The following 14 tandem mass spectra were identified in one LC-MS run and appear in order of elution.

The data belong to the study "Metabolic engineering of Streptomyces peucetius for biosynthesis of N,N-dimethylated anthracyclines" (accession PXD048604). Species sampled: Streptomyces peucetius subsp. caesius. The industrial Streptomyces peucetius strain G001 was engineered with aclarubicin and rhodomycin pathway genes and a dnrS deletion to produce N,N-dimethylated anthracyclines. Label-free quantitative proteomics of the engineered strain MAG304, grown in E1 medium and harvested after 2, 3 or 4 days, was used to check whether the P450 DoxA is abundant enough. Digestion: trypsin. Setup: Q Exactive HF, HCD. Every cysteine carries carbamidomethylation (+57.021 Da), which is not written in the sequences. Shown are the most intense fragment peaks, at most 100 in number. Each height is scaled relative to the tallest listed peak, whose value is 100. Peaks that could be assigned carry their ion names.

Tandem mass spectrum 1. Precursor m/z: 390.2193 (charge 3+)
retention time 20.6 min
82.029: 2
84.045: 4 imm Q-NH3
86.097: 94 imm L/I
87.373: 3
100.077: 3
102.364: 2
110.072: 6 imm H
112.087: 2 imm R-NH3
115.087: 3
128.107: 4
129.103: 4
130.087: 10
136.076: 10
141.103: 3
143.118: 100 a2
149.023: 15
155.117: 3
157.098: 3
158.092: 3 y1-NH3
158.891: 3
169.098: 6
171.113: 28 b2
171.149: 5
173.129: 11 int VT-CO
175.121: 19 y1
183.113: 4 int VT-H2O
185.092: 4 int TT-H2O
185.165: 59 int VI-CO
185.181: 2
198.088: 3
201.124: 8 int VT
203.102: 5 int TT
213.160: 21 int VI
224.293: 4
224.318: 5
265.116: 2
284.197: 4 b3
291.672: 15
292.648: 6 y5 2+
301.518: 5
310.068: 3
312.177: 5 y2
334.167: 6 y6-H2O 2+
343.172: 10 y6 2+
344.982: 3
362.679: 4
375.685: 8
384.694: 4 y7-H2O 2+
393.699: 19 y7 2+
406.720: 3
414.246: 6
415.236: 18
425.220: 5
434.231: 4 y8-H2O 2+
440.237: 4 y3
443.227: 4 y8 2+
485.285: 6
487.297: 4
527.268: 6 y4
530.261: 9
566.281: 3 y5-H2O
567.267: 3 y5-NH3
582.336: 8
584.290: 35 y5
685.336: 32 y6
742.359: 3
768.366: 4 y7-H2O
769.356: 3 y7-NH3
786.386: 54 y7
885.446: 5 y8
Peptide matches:
1. AVIVTTGSQHR [near certain]
Monoisotopic mass: 1167.6360 Da | Explained intensity: 75% | Bond coverage: 9 of 10

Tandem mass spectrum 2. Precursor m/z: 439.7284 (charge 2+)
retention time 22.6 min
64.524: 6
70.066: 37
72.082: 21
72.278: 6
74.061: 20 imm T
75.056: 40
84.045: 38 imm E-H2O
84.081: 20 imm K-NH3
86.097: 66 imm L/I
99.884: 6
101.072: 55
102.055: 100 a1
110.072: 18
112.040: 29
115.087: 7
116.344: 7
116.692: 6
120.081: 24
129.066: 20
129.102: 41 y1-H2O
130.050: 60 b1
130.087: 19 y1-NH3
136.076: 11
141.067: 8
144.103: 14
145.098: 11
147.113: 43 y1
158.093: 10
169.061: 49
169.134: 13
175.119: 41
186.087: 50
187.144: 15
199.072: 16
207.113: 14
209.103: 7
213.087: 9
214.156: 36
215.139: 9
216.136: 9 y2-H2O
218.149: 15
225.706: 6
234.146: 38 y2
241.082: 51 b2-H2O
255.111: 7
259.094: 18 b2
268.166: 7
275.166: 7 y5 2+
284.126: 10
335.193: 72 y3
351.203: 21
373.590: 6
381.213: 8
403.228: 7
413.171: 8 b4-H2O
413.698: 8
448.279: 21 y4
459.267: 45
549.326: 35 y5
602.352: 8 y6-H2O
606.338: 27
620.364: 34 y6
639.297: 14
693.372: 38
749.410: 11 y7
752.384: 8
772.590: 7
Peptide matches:
1. [+42.0106]-SEATITSK [near certain]
Monoisotopic mass: 877.4393 Da | Explained intensity: 47% | Bond coverage: 7 of 7

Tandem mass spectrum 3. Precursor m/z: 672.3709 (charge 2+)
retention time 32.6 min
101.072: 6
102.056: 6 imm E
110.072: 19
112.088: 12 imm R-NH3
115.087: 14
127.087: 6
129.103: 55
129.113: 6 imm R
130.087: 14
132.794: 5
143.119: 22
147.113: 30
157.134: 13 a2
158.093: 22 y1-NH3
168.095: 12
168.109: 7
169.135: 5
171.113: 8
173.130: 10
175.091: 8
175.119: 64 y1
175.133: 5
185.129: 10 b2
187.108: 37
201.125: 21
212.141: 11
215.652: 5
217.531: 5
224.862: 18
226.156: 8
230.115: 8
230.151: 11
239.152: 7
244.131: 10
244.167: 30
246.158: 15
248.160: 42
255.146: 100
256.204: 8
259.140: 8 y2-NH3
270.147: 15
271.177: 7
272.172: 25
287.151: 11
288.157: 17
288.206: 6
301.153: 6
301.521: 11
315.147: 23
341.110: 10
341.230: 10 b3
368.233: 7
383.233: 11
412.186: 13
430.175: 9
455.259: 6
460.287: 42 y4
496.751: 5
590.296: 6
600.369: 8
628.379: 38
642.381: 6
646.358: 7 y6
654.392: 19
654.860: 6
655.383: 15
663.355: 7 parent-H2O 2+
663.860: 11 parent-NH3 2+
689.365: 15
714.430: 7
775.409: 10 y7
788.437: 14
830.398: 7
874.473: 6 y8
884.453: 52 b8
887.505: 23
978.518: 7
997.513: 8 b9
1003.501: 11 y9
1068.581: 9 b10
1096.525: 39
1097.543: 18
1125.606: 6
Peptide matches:
1. ALREVEADLATR [near certain]
Monoisotopic mass: 1342.7205 Da | Explained intensity: 24% | Bond coverage: 9 of 11

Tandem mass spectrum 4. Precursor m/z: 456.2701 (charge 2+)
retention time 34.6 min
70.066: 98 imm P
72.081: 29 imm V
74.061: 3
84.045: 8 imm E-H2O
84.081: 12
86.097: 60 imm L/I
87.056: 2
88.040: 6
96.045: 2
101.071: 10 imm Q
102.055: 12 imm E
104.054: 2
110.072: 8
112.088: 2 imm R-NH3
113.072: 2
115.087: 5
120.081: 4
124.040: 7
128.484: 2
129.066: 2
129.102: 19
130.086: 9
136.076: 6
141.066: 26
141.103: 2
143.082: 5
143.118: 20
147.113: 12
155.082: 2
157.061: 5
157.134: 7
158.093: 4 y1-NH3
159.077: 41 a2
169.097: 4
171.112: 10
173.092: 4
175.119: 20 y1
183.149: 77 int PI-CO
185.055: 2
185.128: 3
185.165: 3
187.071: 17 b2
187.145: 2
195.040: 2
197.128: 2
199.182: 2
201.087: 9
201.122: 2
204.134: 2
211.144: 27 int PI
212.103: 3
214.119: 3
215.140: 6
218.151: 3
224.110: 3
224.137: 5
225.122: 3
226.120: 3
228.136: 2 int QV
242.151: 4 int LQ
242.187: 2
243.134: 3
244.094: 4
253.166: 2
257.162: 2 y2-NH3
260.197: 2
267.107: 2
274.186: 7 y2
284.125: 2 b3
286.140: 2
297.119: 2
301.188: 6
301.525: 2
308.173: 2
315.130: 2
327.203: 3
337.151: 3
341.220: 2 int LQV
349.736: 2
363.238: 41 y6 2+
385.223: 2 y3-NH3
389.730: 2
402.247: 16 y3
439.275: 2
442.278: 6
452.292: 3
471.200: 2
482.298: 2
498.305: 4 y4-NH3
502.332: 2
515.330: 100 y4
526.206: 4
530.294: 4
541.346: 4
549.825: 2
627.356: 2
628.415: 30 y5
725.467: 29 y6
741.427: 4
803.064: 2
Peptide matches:
1. GEPILQVR [near certain]
Monoisotopic mass: 910.5236 Da | Explained intensity: 67% | Bond coverage: 6 of 7

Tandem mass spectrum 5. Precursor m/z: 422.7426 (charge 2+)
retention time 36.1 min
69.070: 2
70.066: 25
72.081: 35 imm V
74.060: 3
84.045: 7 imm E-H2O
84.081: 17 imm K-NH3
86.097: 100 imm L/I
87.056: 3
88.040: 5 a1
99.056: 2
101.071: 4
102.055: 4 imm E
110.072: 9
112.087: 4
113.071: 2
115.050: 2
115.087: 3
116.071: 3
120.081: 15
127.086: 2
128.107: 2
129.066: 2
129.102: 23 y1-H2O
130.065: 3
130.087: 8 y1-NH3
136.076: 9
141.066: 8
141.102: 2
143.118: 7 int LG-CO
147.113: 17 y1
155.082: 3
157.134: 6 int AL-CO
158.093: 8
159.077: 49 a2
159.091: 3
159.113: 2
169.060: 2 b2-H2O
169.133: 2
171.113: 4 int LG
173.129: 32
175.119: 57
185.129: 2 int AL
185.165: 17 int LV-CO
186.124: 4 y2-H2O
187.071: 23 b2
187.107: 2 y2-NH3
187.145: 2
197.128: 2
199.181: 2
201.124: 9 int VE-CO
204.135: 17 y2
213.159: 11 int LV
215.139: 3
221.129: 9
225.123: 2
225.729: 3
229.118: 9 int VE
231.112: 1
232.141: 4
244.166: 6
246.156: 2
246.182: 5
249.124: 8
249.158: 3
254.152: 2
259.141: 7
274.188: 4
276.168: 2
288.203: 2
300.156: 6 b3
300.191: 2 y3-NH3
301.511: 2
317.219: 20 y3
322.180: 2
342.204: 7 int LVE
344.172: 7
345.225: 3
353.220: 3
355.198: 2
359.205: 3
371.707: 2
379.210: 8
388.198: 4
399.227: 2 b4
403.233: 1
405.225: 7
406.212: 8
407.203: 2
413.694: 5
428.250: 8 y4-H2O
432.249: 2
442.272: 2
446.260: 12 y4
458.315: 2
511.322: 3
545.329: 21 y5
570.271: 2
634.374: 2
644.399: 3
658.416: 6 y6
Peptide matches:
1. DALVELGK [near certain]
Monoisotopic mass: 843.4702 Da | Explained intensity: 56% | Bond coverage: 6 of 7

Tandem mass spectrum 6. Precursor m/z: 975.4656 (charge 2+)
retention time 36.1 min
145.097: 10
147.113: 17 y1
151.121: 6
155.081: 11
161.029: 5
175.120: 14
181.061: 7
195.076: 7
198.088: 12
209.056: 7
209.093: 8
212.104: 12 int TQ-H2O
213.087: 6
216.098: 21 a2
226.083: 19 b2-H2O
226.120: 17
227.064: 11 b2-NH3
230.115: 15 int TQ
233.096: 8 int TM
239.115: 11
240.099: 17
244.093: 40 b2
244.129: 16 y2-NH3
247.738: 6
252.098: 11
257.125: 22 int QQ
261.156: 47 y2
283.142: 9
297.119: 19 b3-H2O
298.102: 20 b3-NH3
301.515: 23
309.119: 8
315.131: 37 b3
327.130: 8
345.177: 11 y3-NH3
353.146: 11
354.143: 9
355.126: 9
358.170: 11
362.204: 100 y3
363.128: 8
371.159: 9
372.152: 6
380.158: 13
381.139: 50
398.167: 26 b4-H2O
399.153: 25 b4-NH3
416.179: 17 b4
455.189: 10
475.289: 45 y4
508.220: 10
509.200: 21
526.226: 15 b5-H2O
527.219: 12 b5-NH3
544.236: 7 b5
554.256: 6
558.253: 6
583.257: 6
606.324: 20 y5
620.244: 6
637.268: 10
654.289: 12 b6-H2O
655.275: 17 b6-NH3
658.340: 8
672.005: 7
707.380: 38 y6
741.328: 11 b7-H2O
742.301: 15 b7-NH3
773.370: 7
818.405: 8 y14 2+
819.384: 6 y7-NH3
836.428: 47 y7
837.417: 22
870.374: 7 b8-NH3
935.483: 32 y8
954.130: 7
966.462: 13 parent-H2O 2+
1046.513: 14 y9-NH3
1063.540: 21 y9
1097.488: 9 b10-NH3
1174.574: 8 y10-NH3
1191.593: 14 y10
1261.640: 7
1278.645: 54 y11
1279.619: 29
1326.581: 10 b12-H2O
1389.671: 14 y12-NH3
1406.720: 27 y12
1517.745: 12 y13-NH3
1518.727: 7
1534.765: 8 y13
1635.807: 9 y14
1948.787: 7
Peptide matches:
1. QDATQQSQQVETMITNK [near certain]
Monoisotopic mass: 1948.9160 Da | Explained intensity: 66% | Bond coverage: 15 of 16

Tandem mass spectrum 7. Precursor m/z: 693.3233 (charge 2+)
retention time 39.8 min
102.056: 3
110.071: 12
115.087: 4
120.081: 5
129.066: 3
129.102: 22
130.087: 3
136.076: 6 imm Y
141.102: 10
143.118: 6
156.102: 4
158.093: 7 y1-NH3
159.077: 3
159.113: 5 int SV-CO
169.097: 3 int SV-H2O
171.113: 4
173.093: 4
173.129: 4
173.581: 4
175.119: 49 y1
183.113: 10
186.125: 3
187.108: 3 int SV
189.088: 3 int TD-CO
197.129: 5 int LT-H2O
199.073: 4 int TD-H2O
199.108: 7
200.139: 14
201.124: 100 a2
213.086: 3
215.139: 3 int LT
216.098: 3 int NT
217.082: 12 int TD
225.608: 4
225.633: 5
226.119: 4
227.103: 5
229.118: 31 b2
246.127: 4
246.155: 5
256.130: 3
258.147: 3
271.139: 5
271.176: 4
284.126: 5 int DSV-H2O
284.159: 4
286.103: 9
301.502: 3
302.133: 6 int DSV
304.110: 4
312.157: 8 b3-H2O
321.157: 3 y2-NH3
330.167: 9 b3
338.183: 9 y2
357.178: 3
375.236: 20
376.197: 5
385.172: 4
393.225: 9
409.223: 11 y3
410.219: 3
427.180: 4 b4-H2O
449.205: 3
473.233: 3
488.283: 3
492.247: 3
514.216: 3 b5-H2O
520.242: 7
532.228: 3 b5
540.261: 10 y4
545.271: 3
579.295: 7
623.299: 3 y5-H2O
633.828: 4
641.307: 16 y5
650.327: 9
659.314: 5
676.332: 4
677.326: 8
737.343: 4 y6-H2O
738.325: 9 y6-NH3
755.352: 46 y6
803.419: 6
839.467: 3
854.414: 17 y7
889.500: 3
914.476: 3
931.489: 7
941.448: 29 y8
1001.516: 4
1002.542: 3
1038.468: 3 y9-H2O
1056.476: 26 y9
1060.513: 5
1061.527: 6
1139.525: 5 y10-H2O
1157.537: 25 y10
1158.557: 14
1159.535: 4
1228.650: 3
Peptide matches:
1. DLTDSVNTMAYR [near certain]
Monoisotopic mass: 1384.6293 Da | Explained intensity: 58% | Bond coverage: 10 of 11

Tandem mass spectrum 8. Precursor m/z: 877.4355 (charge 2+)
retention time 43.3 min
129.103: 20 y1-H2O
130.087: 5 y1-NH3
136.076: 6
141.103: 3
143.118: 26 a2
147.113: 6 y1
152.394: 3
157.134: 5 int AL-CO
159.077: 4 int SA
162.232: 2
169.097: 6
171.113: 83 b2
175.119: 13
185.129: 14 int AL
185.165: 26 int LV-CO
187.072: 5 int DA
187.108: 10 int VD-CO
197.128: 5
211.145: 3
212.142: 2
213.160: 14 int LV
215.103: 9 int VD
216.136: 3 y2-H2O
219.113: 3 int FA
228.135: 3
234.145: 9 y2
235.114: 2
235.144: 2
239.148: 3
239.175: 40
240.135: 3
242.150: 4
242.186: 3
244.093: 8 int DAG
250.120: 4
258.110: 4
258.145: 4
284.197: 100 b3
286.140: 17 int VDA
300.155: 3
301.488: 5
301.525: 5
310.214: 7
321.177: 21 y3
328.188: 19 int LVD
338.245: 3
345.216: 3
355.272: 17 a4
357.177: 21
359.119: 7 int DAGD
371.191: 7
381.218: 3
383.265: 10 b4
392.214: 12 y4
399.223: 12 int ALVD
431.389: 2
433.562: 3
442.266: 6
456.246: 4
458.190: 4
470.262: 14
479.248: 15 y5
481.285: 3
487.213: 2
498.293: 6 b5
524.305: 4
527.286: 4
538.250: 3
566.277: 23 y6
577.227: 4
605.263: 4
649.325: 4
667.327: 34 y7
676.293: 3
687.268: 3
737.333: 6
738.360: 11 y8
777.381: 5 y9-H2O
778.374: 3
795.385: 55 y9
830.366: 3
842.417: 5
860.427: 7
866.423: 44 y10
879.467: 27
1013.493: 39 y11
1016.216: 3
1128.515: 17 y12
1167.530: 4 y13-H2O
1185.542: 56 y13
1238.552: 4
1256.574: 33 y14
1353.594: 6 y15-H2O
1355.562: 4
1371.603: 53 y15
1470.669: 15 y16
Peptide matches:
1. VALVDAGDFAGATSSASSK [near certain]
Monoisotopic mass: 1752.8530 Da | Explained intensity: 74% | Bond coverage: 17 of 18

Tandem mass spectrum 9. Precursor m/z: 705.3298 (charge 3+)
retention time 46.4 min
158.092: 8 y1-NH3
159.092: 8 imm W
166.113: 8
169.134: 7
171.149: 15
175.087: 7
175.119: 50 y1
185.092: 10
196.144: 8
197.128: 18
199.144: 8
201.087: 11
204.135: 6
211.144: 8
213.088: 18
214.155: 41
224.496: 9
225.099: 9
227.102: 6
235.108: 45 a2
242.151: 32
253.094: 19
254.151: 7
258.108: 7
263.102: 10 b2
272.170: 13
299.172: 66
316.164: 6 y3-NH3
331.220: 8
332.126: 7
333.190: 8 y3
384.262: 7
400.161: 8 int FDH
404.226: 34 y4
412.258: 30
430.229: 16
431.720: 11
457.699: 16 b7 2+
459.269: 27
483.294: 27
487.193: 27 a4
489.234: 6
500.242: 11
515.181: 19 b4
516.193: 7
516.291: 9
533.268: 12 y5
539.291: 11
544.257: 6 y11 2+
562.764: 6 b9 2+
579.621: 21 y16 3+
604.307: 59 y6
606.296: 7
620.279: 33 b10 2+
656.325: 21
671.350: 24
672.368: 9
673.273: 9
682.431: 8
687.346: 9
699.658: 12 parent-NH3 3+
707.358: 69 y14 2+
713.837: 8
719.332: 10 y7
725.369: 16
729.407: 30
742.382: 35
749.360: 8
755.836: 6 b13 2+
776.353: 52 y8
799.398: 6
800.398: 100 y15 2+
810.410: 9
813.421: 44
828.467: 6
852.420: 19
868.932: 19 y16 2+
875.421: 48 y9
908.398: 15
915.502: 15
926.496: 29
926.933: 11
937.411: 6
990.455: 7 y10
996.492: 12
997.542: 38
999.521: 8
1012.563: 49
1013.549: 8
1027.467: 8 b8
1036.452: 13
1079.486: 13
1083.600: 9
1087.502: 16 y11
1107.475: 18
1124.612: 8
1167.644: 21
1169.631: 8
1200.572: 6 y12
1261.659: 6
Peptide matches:
1. DFDHWGRLPDVGDAEASAR [near certain]
Monoisotopic mass: 2112.9613 Da | Explained intensity: 41% | Bond coverage: 15 of 18

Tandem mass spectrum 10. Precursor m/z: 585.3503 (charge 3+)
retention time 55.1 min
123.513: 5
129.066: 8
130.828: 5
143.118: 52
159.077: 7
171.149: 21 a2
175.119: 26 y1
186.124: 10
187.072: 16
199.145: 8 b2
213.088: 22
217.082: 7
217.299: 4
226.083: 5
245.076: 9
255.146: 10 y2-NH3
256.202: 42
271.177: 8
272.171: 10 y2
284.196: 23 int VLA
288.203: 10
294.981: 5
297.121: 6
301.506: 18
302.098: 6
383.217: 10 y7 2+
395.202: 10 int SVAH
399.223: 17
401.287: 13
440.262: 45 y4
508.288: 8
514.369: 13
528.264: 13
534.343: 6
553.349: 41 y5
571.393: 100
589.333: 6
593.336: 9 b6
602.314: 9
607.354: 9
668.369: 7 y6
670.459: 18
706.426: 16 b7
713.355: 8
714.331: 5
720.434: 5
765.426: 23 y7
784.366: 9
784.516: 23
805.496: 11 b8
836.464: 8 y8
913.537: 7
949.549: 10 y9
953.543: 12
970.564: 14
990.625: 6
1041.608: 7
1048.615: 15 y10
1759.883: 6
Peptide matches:
1. VVSVAHLVLAPDLPAPR [near certain]
Monoisotopic mass: 1753.0250 Da | Explained intensity: 35% | Bond coverage: 11 of 16

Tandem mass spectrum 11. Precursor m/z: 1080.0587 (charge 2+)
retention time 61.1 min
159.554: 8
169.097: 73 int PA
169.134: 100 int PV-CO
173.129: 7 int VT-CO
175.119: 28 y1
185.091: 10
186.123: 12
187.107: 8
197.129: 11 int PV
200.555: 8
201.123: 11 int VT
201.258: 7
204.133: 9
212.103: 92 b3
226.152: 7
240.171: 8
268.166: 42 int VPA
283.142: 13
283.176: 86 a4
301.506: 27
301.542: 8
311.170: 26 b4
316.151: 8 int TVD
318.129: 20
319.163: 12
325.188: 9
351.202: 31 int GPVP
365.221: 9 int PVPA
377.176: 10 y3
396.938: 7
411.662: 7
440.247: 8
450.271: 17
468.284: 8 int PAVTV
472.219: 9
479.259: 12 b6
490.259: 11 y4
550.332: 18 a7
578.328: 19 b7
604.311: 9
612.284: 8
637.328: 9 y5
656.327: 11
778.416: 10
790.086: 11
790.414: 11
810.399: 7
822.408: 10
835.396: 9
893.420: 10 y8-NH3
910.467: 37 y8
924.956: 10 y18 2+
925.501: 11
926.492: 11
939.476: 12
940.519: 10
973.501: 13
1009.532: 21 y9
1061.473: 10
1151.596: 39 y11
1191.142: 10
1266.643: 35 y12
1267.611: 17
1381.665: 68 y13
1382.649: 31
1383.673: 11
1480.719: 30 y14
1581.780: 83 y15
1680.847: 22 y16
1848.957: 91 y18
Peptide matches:
1. GGPVPAVTVDDAAVTTAFLSDR [near certain]
Monoisotopic mass: 2158.0906 Da | Explained intensity: 71% | Bond coverage: 14 of 21

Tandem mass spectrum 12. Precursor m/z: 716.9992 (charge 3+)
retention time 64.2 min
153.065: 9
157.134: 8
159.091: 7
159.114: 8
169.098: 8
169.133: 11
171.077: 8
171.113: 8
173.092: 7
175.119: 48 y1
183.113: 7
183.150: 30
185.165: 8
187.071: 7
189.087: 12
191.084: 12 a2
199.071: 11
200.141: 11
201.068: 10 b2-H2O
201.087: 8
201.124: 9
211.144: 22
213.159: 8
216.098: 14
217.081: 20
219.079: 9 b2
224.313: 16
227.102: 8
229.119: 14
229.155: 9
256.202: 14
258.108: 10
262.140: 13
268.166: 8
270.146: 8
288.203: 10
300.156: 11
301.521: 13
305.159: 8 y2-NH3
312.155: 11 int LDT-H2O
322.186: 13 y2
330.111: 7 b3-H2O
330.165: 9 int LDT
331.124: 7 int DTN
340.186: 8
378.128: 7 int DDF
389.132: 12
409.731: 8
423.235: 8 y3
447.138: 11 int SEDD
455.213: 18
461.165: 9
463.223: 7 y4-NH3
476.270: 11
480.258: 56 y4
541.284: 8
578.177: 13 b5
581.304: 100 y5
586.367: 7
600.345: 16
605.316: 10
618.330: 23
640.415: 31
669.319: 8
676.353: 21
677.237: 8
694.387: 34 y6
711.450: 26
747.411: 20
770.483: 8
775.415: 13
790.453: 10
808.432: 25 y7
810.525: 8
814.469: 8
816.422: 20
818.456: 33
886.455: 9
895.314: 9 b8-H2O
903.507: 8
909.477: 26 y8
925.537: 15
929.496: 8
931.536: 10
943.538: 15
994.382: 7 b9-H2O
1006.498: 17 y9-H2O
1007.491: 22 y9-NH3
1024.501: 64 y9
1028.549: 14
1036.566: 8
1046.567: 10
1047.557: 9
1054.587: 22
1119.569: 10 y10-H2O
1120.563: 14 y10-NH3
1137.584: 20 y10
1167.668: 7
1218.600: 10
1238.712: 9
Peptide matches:
1. MSEDDFTSVLDTNLTGTFR [near certain]
Monoisotopic mass: 2147.9681 Da | Explained intensity: 40% | Bond coverage: 12 of 18
Likely interfering peptide: GLPLEDVAPAALLR [z=2] - b2 171.113 | b3 268.166 | y2 288.203 | y6 640.415 | y7 711.450 | y8 810.525 | y10 1054.587 | y11 1167.668

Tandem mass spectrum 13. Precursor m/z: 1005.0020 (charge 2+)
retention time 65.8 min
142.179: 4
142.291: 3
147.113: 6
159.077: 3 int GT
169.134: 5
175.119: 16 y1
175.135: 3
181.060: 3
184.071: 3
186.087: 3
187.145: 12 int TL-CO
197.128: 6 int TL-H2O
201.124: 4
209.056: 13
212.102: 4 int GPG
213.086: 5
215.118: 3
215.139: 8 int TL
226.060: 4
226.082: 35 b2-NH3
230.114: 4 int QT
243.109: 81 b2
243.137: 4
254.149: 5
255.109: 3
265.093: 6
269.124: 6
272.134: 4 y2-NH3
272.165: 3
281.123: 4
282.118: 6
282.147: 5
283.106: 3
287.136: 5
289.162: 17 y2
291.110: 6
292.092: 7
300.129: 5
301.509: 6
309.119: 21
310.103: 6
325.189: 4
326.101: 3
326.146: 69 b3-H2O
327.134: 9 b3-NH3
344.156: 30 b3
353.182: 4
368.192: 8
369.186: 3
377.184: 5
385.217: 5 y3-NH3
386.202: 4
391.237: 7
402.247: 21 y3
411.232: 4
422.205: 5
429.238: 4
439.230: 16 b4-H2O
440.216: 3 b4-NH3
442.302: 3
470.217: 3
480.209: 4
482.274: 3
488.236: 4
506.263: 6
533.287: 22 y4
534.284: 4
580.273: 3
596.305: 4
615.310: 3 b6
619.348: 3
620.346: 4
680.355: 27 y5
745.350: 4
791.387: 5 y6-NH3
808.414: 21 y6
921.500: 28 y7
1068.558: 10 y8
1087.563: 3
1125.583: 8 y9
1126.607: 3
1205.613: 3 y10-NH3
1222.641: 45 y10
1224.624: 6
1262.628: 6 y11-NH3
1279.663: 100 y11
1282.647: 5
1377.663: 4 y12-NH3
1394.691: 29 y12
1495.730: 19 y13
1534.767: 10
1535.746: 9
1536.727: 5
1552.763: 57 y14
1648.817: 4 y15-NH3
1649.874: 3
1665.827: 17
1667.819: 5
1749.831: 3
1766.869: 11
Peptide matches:
1. NQTLGTDGPGFLQFMLNR [near certain]
Monoisotopic mass: 2007.9836 Da | Explained intensity: 69% | Bond coverage: 16 of 17

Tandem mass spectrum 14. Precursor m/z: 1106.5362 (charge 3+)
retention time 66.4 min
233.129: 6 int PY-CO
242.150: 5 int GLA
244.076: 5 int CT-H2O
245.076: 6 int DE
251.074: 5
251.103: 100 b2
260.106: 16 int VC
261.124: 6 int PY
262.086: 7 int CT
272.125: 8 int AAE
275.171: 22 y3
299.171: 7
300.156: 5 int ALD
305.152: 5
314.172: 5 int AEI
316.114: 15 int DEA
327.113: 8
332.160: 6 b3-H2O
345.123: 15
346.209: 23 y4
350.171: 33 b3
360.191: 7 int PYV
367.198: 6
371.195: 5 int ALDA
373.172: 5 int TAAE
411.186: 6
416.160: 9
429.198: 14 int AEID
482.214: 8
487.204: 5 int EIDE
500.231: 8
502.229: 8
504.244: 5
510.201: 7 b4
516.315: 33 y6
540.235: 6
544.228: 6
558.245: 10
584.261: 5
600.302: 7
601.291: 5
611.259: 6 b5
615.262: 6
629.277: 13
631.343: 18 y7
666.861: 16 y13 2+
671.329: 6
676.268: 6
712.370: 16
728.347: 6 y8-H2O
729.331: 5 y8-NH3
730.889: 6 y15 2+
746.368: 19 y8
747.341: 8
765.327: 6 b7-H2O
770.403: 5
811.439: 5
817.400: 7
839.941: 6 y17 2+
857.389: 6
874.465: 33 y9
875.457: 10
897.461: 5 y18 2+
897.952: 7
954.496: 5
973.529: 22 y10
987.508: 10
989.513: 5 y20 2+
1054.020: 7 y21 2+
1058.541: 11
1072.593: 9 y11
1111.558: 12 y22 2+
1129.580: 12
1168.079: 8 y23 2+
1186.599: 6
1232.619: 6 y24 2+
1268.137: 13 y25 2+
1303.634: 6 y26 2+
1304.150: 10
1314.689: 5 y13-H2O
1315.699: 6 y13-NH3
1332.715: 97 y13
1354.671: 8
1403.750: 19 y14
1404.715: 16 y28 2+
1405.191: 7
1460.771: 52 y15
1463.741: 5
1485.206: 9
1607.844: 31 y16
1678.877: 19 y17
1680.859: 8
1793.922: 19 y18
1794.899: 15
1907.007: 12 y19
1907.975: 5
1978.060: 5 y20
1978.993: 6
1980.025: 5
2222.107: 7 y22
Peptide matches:
1. SYVCTTAAEIDEALDAFGAPYVVKDDGLAAGK [near certain]
Monoisotopic mass: 3316.5809 Da | Explained intensity: 71% | Bond coverage: 26 of 31